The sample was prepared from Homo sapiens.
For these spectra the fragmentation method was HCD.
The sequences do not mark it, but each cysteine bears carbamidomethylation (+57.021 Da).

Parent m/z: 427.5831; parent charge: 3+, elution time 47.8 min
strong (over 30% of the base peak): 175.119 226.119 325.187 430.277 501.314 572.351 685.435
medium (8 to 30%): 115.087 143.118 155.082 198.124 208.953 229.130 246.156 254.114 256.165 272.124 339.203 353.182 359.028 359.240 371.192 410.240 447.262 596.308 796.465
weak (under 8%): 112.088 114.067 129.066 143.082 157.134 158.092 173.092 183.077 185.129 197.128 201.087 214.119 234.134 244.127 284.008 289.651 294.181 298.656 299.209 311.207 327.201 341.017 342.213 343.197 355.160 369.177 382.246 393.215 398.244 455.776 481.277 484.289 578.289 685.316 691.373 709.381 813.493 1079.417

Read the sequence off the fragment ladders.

For the precursor at m/z 427.5831 in charge state 3+, the neutral mass is 1279.727 Da.

y-ion ladder, read starting at the C-terminus, from H2O plus a proton (19.018):
y1 175.119: +156.101 = R
y2 246.156: +71.037 = A
y3 359.240: +113.084 = L/I
y4 430.277: +71.037 = A
y5 501.314: +71.037 = A
y6 572.351: +71.037 = A
y7 685.435: +113.084 = L/I
y8 813.493: +128.058 = Q
Remainder from the last y ion to MH+: 467.24 = a gap, not read here

Series: b; read from: N-terminus; start: a proton (1.007):
b2 201.087: +200.080 = a gap (could be A + E, in either order)
b3 272.124: +71.037 = A
b4 371.192: +99.068 = V
b6 596.308: +225.116 = a gap (could be P + Q, in either order)
b7 709.381: +113.073 = L/I

Between the cleavages of b 371.192 and y 813.493, by the precursor mass: 97.06 = P

Sequence with mass gaps: <200.080>AVPQLAAALAR. Leu and Ile weigh the same, so both are written L.

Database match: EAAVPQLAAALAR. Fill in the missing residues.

200.080 Da is EA, whose residues add up to 200.080.
Whole peptide: calculated 1279.725 Da, measured 1279.727.

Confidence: confident, 99%
Assignments: 112.088 Imm-R-NH3, 115.087 internal AA-CO, 143.082 internal AA, 157.134 internal LA-CO, 158.092 y1-NH3, 173.092 a2, 175.119 y1, 183.077 b2-H2O, 185.129 internal LA, 197.128 internal VP, 198.124 internal PQ-CO, 201.087 b2, 214.119 internal AAA, 226.119 internal PQ, 229.130 y2-NH3, 244.127 a3, 246.156 y2, 254.114 b3-H2O, 256.165 internal LAA, 272.124 b3, 325.187 internal VPQ, 327.201 internal LAAA, 339.203 internal PQL, 342.213 y3-NH3, 343.197 a4, 353.182 b4-H2O, 359.240 y3, 371.192 b4, 410.240 internal PQLA, 430.277 y4, 447.262 y9-NH3++, 455.776 y9++, 481.277 internal PQLAA, 484.289 y5-NH3, 501.314 y5, 572.351 y6, 578.289 b6-H2O, 596.308 b6, 685.435 y7, 691.373 b7-H2O, 709.381 b7, 796.465 y8-NH3, 813.493 y8